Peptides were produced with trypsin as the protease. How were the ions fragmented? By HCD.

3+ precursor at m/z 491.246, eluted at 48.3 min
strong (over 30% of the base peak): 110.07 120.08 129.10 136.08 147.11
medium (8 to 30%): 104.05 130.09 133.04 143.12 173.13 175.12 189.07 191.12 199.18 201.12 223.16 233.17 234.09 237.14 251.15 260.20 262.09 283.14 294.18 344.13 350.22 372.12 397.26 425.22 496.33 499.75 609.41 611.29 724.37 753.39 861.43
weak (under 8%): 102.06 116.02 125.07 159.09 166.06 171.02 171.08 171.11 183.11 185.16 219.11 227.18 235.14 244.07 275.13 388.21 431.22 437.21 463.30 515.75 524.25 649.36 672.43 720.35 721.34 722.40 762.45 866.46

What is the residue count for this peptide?
The peptide is 12 residues long.

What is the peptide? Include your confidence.
C(cam)TVLHHIADMFK 0.99

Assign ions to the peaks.
147.11 is y1 +K, 294.18 is y2 +F, 425.22 is y3 +M, 724.37 is y6 +IAD, 499.75 is y8++ +HH, 262.09 is b2 +C(cam)T, 611.29 is b5 +VLH, 861.43 is b7 +HI, 431.22 is b7++, 524.25 is b9++ +AD, 129.10 is y1-H2O, 130.09 is y1-NH3, 244.07 is b2-H2O, 133.04 is a1, 234.09 is a2, 173.13 is internal-TV-CO, 183.11 is internal-TV-H2O, 201.12 is internal-TV, 223.16 is internal-LH-CO, 251.15 is internal-LH, 275.13 is internal-HH, 350.22 is internal-VLH, 388.21 is internal-LHH, 437.21 is internal-HIAD, 104.05 is imm M, 110.07 is imm H, 120.08 is imm F